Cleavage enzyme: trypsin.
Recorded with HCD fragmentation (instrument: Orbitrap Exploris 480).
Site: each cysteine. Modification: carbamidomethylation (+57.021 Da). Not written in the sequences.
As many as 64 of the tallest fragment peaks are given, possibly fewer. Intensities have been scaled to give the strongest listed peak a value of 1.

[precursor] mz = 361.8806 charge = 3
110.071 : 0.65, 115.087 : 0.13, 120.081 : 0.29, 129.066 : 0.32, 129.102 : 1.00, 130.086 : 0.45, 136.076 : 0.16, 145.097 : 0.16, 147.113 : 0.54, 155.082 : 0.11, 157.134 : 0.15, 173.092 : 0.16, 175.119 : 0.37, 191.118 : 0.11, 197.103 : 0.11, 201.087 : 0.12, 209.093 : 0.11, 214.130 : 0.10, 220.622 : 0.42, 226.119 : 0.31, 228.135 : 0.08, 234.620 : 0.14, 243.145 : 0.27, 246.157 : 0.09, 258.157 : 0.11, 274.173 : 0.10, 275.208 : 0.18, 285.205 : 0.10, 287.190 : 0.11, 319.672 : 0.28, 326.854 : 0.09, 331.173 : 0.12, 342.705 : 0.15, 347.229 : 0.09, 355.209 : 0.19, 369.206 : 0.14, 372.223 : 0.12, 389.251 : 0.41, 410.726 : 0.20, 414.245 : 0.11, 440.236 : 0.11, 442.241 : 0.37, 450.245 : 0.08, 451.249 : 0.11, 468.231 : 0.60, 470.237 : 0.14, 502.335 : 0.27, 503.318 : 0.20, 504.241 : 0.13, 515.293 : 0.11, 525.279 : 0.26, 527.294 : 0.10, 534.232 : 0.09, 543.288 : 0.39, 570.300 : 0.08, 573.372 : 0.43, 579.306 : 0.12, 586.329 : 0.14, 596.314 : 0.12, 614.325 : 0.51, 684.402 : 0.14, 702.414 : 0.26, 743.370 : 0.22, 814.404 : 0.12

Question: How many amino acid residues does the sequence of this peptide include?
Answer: 10 residues in total.

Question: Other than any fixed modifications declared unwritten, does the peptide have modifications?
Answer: Modifications to report: none.

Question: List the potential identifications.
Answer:
1. RSSHIGVTVK | 0.99

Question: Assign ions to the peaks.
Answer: [(110.071, "imm H"), (129.102, "y1-18"), (130.086, "y1-17"), (147.113, "y1"), (234.620, "b4^2"), (319.672, "b6^2"), (331.173, "b3"), (347.229, "y3"), (369.206, "b7^2"), (410.726, "b8-18^2"), (440.236, "a4"), (468.231, "b4"), (503.318, "y5")]
Probably mixed in: GAGRVETAEAINKK, charge 4, m/z 361.70; its peaks: b2 129.066, y2 275.208, y3 389.251, y4 502.335, b6 570.300, y5 573.372, y6 702.414